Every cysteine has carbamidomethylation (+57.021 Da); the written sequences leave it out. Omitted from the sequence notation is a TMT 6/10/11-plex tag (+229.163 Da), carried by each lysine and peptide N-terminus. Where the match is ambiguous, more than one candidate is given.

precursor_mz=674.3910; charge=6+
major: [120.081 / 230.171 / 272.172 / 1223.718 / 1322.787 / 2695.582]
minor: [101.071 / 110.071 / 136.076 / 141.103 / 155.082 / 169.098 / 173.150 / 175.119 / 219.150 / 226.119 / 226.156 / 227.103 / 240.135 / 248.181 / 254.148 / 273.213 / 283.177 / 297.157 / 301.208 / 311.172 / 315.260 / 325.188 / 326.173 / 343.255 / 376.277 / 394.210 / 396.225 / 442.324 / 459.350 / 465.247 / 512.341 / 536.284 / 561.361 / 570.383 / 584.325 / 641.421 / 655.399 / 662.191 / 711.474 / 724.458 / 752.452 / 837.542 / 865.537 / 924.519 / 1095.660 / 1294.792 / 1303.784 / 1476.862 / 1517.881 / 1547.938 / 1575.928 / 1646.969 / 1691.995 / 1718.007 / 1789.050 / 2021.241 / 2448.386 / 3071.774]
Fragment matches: y1 at 175.119, y2 at 272.172, y8 at 924.519, y13 at 1691.995, y14 at 1789.050, b1 at 301.208, b4 at 584.325, b7 at 1095.660, b9 at 1223.718, b10 at 1322.787, b12 at 1476.862, b13 at 1575.928, b14 at 1646.969, b15 at 1718.007, y23-H2O at 2448.386, a1 at 273.213, a10 at 1294.792, a13 at 1547.938, int. APG at 226.119, int. AAP at 240.135, int. AAPG at 297.157, int. GVPG at 311.172, int. AGVP at 325.188, int. PEV at 326.173, int. PGAPA at 394.210, int. PGVAA at 396.225, int. PGAPAA at 465.247, int. PGK at 512.341, int. PAKE at 655.399, int. PPAKE at 752.452, int. PPAKEI at 865.537, whole tag at 230.171
Best match: APADPGKAGVPGVAAPGAPAAAPPAKEIPEVLVDPR
Conf.: 0.90
Close rivals: n/a
PTMs: only the fixed ones
Elemental formula: C175[13C]12H305N44[15N]3O51
Explained intensity: 62%
Bond coverage: 14 of 35
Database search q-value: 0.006
Source protein: Serine/threonine-protein kinase PLK1 (PLK1, P53350)
Position in protein: 13-48
Observed mass: 4040.302 Da
Order not fixed by the main ion series: P2-D4, P5-K7, A8-G9, P11-G12, P16-A22, P24-I28, P29-D34

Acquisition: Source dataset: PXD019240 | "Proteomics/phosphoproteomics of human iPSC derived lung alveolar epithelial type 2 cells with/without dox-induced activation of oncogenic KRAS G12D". The biological material was derived from Homo sapiens. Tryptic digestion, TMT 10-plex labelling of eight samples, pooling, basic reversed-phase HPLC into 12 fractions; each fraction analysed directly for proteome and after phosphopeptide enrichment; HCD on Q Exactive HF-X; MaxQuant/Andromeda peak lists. Experimental condition: strain: iPSC line with NKX2-1 GFP and SFTPC tdTomato reporters; material: iPSC-derived alveolar epithelial type 2 cells; genotype: doxycycline-inducible KRAS G12D in AAVS1; extract: whole proteome; tmt mix: doxycycline vs vehicle. Protease used: trypsin. Tandem mass spectra were obtained on Q Exactive HF-X. These are deconvoluted peaks, so an ion of higher charge, the precursor included, can appear at its 1+ m/z.